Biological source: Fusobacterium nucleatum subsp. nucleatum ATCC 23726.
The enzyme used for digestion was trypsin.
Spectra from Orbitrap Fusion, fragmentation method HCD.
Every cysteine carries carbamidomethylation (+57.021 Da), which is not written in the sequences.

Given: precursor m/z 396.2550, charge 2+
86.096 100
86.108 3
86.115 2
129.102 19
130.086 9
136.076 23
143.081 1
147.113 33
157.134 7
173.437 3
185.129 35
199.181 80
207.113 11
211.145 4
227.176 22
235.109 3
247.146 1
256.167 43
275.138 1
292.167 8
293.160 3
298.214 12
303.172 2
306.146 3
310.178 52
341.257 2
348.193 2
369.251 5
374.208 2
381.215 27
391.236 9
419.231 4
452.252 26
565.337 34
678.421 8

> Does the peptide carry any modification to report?
None.

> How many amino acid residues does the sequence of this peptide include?
It contains 7 residues.

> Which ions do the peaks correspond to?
{"immonium L/I": 86.096, "y1-H2O": 129.102, "y1-NH3": 130.086, "immonium Y": 136.076, "int. AA": 143.081, "y1": 147.113, "int. LA-CO": 157.134, "int. LA": 185.129, "a2": 199.181, "int. AY-CO": 207.113, "b2": 227.176, "int. AY": 235.109, "int. LAA": 256.167, "y2-H2O": 292.167, "int. ILA": 298.214, "int. AAY": 306.146, "y2": 310.178, "int. ILAA": 369.251, "y3": 381.215, "int. LAAY": 419.231, "y4": 452.252, "y5": 565.337, "y6": 678.421}

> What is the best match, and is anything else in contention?
IILAAYK
How sure: 0.99

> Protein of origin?
Oxidoreductase, NAD-binding domain protein (wlbA, D5RFG6), residues 330 to 336.

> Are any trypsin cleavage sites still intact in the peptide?
Missed sites: 0.

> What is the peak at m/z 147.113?
m/z: 147.113 | Ion: y1 | Description: the last residue (K), charge 1+